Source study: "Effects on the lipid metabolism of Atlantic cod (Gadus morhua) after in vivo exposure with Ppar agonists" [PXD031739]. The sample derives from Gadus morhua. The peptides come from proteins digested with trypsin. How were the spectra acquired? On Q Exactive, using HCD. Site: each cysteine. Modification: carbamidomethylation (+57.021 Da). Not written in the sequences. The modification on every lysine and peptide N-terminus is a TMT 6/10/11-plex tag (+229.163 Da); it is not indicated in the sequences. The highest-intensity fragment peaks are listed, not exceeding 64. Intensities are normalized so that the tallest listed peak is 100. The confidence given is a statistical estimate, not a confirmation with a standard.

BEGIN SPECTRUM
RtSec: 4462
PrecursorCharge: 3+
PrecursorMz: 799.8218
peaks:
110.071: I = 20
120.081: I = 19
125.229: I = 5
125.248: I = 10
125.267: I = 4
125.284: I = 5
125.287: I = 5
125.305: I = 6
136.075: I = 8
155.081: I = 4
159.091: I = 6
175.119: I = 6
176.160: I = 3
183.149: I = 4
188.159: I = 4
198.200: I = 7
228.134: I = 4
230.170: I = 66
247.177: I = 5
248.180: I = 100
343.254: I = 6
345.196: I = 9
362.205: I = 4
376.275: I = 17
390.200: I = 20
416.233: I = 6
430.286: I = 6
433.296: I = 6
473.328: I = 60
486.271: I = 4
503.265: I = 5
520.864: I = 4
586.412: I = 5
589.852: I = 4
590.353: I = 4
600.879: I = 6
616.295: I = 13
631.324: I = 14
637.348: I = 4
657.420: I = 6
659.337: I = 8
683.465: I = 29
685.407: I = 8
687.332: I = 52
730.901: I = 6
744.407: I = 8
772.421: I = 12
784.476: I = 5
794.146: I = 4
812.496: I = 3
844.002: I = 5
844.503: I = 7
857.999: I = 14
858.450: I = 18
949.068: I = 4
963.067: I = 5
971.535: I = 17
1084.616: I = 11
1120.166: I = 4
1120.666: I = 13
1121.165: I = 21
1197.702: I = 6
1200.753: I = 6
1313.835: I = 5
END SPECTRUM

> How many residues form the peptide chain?
The peptide is 15 residues long.

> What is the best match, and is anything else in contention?
DASQLNLLLCKPLPK
Match probability: 99%

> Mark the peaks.
230.17: tag ion; 345.20: b1; 376.28: y1; 416.23: b2; 473.33: y2; 503.27: b3; 520.86: y5^2; 586.41: y3; 600.88: y6^2; 631.32: b4; 657.42: y7^2; 683.47: y4; 744.41: b5; 794.15: prec-17^3; 858.00: b11^2; 858.45: b6; 963.07: b13^2; 971.54: b7; 1084.62: b8; 1197.70: b9; 1200.75: y6; 1313.84: y7

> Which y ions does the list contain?
y1, y2, y3, y4, y5, y6 and y7.